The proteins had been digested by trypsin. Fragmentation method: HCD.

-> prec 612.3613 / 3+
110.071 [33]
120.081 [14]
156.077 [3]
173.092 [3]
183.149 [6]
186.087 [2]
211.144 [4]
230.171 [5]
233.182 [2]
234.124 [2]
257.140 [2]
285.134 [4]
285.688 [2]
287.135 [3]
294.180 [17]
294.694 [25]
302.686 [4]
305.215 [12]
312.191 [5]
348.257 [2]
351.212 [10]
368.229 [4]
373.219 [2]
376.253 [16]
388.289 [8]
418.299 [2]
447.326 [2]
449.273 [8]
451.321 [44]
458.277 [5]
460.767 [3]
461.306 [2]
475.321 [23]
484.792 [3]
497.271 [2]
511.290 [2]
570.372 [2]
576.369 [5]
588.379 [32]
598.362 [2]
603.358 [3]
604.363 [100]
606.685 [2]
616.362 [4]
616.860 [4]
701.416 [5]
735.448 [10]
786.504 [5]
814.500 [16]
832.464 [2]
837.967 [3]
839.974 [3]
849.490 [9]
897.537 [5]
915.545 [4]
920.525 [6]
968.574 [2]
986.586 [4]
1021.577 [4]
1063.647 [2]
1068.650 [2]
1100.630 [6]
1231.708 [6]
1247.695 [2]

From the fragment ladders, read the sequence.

In neutral form, the 3+ precursor at m/z 612.3613 has a mass of 1834.062 Da.

With water plus a proton (19.018) as the starting point, the y ladder from the C-terminus reads:
y1 451.321: +432.303 = K(+304.21)
y2 588.379: +137.058 = H
y3 735.448: +147.069 = F
y4 849.490: +114.042 = N
y5 920.525: +71.035 = A
y6 1021.577: +101.052 = T
y8 1231.708: +210.131 = possibly L/I + P (order not shown)
Between the last y ion and the whole peptide (MH+): 603.36 = possibly L/I + W, after taking off the terminal +304.21 (order not shown)

b series, N-terminal end first, starting from the mass of a proton (1.007):
b1 376.253: +375.246 = A with the terminal +304.21
b2 475.321: +99.068 = V
b3 604.363: +129.042 = E
b4 701.416: +97.053 = P
b5 814.500: +113.084 = L/I
b6 915.545: +101.045 = T
b7 986.586: +71.041 = A
b8 1100.630: +114.044 = N
b9 1247.695: +147.065 = F
The last b ion falls 569.36 short of MH+ minus water, which corresponds to possibly H + K(+304.21) (order not shown)

We match the spectrum to [TMTpro]-AVEPLTANFHK[TMTpro], calculated mass 1834.060 Da. The steps do not tell L from I, so the letters chosen there are not shown by the ladders.

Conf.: confident, 99%
Ions assigned:
mz,ion
451.321,y1
588.379,y2
294.694,y2++
735.448,y3
368.229,y3++
849.490,y4
920.525,y5
460.767,y5++
1021.577,y6
511.290,y6++
1231.708,y8
616.362,y8++
376.253,b1
475.321,b2
604.363,b3
701.416,b4
814.500,b5
915.545,b6
986.586,b7
1100.630,b8
1247.695,b9
570.372,y2-H2O
832.464,y4-NH3
897.537,b6-H2O
968.574,b7-H2O
348.257,a1
447.326,a2
576.369,a3
786.504,a5
606.685,precursor-NH3+++
173.092,internal TA
183.149,internal PL-CO
186.087,internal AN
211.144,internal PL
257.140,internal FH-CO
285.134,internal FH
287.135,internal TAN
294.180,internal PLT-H2O
312.191,internal PLT
497.271,internal PLTAN
110.071,immonium H
120.081,immonium F
305.215,intact tag
616.860,y8++ M+1